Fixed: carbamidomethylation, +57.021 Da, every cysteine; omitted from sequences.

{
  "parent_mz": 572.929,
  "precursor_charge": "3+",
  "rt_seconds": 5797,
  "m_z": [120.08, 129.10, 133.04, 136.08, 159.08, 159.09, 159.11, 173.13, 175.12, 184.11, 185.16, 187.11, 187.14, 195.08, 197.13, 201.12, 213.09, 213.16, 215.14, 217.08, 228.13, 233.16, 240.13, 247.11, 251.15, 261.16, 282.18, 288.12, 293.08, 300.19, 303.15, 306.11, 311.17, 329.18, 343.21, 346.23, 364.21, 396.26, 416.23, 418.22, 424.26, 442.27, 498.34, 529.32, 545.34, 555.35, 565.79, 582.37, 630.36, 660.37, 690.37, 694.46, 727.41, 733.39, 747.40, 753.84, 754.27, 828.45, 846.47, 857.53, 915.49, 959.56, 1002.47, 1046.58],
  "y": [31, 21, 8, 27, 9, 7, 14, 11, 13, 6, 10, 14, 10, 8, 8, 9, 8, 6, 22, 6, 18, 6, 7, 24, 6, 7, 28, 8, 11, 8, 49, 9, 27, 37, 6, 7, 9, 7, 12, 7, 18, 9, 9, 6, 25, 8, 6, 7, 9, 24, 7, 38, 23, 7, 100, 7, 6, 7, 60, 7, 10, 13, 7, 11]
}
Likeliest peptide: NPDMEKDCPTIIHF, almost certain
Formula: C74H113N19O24S2 | Matched intensity: 18% | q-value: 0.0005 | Protein match: Cytosolic phospholipase A2 (PLA2G4A, P47712) | Position in protein: 627-640 | Taxon: Homo sapiens | Measured neutral mass: 1715.765 Da
Identified fragments: 120.08 = F immonium, 133.04 = C(cam) immonium, 184.11 = a2, 195.08 = b2-NH3, 303.15 = y2, 364.21 = y6^2, 416.23 = y3, 529.32 = y4, 565.79 = y9^2, 630.36 = y5, 727.41 = y6, 1002.47 = y8

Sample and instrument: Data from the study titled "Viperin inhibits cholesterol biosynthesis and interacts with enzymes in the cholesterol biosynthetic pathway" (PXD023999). Sample organism: Homo sapiens. The study asks how the antiviral protein viperin affects cholesterol biosynthesis and which proteins it binds. FLAG-tagged viperin or empty vector was expressed in HEK293T cells, and anti-FLAG immunoprecipitates were analysed by label-free proteomics in triplicate to define the viperin interactome. The sample: strain: HEK293T; material: cells; genotype: 3x-FLAG-viperin overexpression; treatment: anti-FLAG pull-down; extract: anti-FLAG immunoprecipitation. Peptides were produced with trypsin as the protease. Measured on Orbitrap Fusion (HCD).